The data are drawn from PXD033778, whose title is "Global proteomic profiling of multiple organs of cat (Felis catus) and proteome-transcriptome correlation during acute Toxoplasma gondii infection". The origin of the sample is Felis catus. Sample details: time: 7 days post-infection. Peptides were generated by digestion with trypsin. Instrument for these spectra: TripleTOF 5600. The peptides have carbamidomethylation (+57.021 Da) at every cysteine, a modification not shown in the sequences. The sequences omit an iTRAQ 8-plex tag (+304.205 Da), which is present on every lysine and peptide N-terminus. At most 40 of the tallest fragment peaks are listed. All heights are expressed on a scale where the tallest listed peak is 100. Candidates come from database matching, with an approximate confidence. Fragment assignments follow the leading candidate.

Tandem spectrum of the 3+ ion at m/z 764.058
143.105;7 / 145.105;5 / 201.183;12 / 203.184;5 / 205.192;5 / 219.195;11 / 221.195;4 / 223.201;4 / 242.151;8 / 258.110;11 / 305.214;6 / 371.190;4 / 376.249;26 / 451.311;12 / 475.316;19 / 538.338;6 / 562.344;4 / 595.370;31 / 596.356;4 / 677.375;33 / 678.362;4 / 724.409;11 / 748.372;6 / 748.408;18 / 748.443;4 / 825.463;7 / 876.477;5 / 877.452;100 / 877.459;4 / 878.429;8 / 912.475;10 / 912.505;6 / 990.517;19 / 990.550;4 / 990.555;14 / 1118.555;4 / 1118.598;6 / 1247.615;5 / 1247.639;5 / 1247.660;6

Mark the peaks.
451.311  y(1) +K
595.370  y(3) +GS
724.409  y(4) +E
825.463  y(5) +T
912.505  y(6) +S
376.249  b(1) +A
475.316  b(2) +V
562.344  b(3) +S
677.375  b(4) +D
748.408  b(5) +A
877.459  b(6) +E
990.550  b(7) +L
1118.598  b(8) +Q
1247.639  b(9) +E
242.151  int LQ
371.190  int ELQ
305.214  intact tag

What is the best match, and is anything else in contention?
AVSDAELQEMSTEGSK (99%)

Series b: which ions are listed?
b1, b2, b3, b4, b5, b6, b7, b8 and b9.